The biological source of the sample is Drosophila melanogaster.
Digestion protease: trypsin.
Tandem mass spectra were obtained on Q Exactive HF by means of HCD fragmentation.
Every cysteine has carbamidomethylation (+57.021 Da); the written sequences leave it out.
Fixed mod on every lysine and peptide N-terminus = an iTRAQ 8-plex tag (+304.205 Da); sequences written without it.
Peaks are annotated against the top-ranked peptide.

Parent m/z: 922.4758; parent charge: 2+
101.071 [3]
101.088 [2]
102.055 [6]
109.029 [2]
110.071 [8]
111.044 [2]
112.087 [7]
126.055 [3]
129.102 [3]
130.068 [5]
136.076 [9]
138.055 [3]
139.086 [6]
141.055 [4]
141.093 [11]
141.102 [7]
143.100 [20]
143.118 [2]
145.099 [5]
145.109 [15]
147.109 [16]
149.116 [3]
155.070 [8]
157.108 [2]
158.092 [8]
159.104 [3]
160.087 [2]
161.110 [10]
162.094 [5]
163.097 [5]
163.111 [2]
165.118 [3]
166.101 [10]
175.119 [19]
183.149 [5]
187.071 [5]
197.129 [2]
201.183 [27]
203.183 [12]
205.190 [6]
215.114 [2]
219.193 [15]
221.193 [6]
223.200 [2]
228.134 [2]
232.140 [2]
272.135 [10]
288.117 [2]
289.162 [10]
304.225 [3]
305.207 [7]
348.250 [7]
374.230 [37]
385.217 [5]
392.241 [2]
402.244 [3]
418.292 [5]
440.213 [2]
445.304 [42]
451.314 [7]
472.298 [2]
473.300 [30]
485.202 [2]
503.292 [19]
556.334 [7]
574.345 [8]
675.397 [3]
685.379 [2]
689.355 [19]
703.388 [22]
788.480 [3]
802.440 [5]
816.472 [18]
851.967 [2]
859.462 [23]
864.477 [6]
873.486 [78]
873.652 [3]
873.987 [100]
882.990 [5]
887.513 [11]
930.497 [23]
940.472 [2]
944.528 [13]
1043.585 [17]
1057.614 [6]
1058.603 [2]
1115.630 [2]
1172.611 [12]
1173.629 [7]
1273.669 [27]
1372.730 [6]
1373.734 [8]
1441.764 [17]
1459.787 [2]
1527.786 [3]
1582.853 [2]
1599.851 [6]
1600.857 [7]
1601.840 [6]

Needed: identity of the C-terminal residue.
Residue: arginine (R).

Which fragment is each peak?
175.119 is y(1), 232.140 is y(2), 289.162 is y(3), 402.244 is y(4), 503.292 is y(5), 689.355 is y(7), 802.440 is y(8), 859.462 is y(9), 930.497 is y(10), 1043.585 is y(11), 1273.669 is y(13), 1372.730 is y(14), 157.108 is y(1)-18, 158.092 is y(1)-17, 215.114 is y(2)-17, 272.135 is y(3)-17, 385.217 is y(4)-17, 473.300 is b(2)-98, 574.345 is b(3)-98, 703.388 is b(4)-98, 816.472 is b(5)-98, 887.513 is b(6)-98, 944.528 is b(7)-98, 1057.614 is b(8)-98, 873.486 is prec-98(2+), 187.071 is int. GE, 228.134 is int. GIG, 288.117 is int. GET, 102.055 is Imm-E, 112.087 is Imm-R-17, 873.987 is prec-98(2+) M+1, 1373.734 is y(14) M+1

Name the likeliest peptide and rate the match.
S(ph)VTELAGIGETLGGR
Est. probability: 99%

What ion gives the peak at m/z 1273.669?
The peak at m/z 1273.669 belongs to y(13), i.e. the last 13 residues (TELAGIGETLGGR), charge 1+.